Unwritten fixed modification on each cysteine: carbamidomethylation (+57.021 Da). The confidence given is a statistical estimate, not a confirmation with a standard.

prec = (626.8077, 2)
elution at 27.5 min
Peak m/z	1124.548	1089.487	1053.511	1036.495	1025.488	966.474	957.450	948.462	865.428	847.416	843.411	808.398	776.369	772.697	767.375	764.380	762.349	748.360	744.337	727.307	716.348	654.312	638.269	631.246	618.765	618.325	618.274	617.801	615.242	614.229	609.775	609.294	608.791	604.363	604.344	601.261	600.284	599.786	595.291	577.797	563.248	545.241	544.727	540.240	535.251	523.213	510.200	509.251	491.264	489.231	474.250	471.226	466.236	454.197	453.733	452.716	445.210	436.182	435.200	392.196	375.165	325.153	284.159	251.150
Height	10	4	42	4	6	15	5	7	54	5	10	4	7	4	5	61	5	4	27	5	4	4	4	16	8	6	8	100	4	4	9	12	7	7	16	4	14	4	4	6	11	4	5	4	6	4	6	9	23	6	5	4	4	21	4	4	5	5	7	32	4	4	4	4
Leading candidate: QASTTCIVNMK
P(correct): 0.99
Modified residues: only the fixed ones | Precursor mass error: +4.5 ppm | Matched intensity: 64% | Neutral mass: 1251.601 Da | Order not shown by the fragments: N9-K11
Peak identities:
y3: 392.196
y4: 491.264
y5: 604.344
y6: 764.380
y7: 865.428
y8: 966.474
y9: 1053.511
y10: 1124.548
b5: 489.231
b7: 762.349
y3-NH3: 375.165
y7-H2O: 847.416
y8-H2O: 948.462
y9-NH3: 1036.495
b5-H2O: 471.226
b6-H2O: 631.246
b7-H2O: 744.337
b8-H2O: 843.411
b9-H2O: 957.450
b10-NH3: 1089.487
prec-H2O 2+: 617.801

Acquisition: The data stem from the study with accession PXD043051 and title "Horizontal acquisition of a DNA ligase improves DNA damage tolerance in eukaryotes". The sample is from Adineta vaga. Experimental condition: material: whole animal soluble protein extract. Proteins were digested with trypsin. Which instrument? timsTOF Pro.